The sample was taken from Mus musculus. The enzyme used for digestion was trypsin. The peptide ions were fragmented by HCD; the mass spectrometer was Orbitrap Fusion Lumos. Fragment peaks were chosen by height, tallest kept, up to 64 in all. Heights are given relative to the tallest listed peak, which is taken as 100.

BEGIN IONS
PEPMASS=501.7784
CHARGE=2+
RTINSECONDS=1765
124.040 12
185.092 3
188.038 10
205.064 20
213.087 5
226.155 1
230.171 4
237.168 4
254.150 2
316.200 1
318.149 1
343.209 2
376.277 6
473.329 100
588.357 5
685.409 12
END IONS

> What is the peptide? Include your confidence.
GM(ox)LPDPK(tmt)
Posterior probability: 99%

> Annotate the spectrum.
376.277 -> y1, 473.329 -> y2, 588.357 -> y3, 685.409 -> y4, 343.209 -> y4^2, 205.064 -> b2, 318.149 -> b3, 254.150 -> b3-64, 185.092 -> internal PD-28, 213.087 -> internal PD, 230.171 -> whole tag

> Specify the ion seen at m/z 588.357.
Identity of m/z 588.357: y3 - the last 3 residues (DPK), charge 1+.

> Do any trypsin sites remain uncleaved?
None present.

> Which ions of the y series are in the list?
y1, y2, y3 and y4.